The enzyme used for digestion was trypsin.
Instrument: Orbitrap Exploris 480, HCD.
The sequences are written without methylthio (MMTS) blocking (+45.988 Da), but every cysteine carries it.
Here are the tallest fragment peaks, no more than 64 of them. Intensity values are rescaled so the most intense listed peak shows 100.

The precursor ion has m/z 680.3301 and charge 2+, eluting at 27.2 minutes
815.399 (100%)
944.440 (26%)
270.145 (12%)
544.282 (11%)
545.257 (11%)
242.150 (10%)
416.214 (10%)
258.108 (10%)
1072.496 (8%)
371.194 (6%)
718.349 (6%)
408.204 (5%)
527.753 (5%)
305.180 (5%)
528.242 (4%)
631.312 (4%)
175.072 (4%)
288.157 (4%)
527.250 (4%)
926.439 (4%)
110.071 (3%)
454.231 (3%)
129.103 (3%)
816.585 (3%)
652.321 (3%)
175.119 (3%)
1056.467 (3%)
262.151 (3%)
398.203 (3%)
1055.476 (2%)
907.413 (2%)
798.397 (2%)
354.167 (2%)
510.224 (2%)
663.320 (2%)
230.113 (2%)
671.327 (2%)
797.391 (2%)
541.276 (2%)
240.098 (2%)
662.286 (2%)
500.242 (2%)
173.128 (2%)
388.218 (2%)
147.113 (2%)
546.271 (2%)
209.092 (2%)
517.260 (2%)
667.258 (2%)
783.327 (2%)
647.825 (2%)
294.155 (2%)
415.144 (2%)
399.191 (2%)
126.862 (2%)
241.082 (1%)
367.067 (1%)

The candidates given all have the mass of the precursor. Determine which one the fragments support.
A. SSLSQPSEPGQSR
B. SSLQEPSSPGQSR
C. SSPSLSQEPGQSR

Select B (SSLQEPSSPGQSR). Per candidate, the matched b and y ions number 6 for A, 13 for B and 4 for C.

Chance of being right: 99%
Fragment annotation: 815.40 is y8, 944.44 is y9, 270.15 is b3-18, 544.28 is y5, 545.26 is b5, 242.15 is int. LQ, 416.21 is b4, 258.11 is int. QE, 1072.50 is y10, 371.19 is int. LQE, 718.35 is y7, 408.20 is y8(2+), 527.75 is y10-18(2+), 528.24 is y10-17(2+), 631.31 is y6, 175.07 is b2, 288.16 is b3, 527.25 is b5-18, 926.44 is y9-18, 175.12 is y1, 262.15 is y2, 398.20 is b4-18, 1055.48 is y10-17, 230.11 is int. QE-28, 671.33 is precursor-18(2+), 797.39 is y8-18, 240.10 is int. QE-18, 388.22 is a4, 517.26 is a5, 399.19 is b4-17